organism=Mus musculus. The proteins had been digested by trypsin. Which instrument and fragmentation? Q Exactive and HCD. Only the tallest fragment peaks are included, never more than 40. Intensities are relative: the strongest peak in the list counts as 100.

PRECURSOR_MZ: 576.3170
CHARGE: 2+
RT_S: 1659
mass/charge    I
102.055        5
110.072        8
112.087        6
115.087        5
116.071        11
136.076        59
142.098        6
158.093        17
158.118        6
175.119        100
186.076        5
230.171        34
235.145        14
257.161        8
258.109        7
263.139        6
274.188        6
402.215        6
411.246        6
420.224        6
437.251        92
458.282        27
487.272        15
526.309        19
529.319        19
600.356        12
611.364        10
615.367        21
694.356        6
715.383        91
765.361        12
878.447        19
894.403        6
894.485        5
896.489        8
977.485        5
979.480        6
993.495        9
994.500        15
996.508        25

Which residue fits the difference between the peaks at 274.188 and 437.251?
The spacing of 163.063 matches tyrosine (Y), whose residue mass is 163.063.

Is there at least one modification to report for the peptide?
Yes. Modification list: a TMT 6/10/11-plex tag on the N-terminus and succinylation on K1.

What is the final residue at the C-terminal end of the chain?
R (arginine).

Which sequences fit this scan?
(tmt)-K(succ)AADYVR
How sure: 0.90

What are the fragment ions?
175.119	y1+
274.188	y2+
437.251	y3+
694.356	y6+
458.282	b1+
529.319	b2+
600.356	b3+
715.383	b4+
878.447	b5+
158.093	y1-NH3+
257.161	y2-NH3+
420.224	y3-NH3+
235.145	int(YV-CO)
258.109	int(AAD)
263.139	int(YV)
112.087	imm. R-NH3
136.076	imm. Y
230.171	tag ion

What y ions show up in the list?
y1, y2, y3 and y6.

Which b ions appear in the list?
b1, b2, b3, b4 and b5.